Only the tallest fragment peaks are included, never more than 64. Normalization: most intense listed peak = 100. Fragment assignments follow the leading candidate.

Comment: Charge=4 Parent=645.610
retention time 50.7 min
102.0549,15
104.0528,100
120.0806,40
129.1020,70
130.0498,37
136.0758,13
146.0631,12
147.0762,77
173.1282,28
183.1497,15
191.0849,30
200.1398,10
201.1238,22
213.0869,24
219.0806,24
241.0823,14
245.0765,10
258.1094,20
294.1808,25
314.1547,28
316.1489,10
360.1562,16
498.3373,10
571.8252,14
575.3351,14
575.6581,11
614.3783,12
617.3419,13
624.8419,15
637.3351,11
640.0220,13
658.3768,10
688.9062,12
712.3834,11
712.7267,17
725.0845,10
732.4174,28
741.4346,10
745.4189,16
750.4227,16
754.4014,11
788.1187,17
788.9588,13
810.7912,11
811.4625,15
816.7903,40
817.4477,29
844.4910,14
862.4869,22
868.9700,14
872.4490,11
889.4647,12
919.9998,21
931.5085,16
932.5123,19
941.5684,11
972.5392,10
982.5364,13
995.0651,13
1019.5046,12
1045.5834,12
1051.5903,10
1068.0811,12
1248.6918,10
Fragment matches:
147.0762: y1 +Q
889.4647: y8
754.4014: y13^2+
1068.0811: y19^2+
712.3834: y19^3+
816.7903: y22^3+ +SLL
219.0806: b2 +MS
617.3419: b6
745.4189: b7 +K
844.4910: b8 +V
995.0651: b18^2+
1045.5834: b19^2+ +T
130.0498: y1-NH3
258.1094: y2-H2O
872.4490: y8-NH3
314.1547: b3-H2O
658.3768: b12-NH3^2+
191.0849: a2
173.1282: SL-CO internal
200.1398: AK internal
201.1238: SL internal
245.0765: DE internal
316.1489: TVD internal
102.0549: immonium E
104.0528: immonium M
120.0806: immonium F
Assignment: MSLLTAKVLDFLTKEAKVTVDEQ
Match probability: 90%
Theoretical neutral mass: 2578.3928 Da
Protein match: Trigger factor (tig, B2UQZ3)
Measured neutral mass: 2578.411 Da

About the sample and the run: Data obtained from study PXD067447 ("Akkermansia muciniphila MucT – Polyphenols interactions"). In terms of species, the sample is from Akkermansia muciniphila ATCC BAA-835. Experimental condition: strain: MucT (ATCC BAA-835); material: cells; medium: basal medium; treatment: vehicle control; time: 21 h. Proteins were cut into peptides with trypsin. MS2 spectra: HCD, acquired on Orbitrap Exploris 480.